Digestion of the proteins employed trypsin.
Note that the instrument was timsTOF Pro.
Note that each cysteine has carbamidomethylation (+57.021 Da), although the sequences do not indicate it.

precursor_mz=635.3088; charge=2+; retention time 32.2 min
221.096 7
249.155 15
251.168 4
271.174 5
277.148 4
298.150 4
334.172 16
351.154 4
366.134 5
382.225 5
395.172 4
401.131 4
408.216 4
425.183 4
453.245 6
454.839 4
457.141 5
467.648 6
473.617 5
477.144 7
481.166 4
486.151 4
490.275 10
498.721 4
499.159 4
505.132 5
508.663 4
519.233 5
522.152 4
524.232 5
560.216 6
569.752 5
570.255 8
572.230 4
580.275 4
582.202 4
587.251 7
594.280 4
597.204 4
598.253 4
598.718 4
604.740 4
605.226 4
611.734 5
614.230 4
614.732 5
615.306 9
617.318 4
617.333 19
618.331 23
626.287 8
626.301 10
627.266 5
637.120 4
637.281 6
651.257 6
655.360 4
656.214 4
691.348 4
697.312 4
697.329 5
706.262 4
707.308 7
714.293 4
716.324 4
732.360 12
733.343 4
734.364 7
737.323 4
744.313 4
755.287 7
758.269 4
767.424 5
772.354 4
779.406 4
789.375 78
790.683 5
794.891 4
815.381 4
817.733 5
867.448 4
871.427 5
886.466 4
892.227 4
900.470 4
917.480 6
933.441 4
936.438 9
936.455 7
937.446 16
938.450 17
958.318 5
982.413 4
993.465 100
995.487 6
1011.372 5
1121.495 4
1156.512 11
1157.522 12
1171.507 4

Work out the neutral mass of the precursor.
1268.603 Da, i.e. (m/z − 1.00728) × 2.

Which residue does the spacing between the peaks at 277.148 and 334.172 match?
The gap is 57.024, which matches glycine (G), residue mass 57.021.

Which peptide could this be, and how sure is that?
IYGFGDQSNLR
Assignment confidence: 0.99
Next best: -

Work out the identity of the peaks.
249.155 (a2), 271.174 (y2-NH3), 277.148 (b2), 334.172 (b3), 569.752 (y10-H2O 2+), 570.255 (y10-NH3 2+), 617.333 (y5), 626.301 (precursor-H2O 2+), 732.360 (y6), 772.354 (y7-NH3), 789.375 (y7), 936.455 (y8), 982.413 (b9), 993.465 (y9), 1156.512 (y10), 1157.522 (y10 isotope)

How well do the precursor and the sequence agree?
The calculated value is m/z 635.3148, and the resulting error is -9.4 ppm.

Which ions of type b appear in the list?
b2, b3 and b9.

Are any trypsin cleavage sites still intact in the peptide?
None.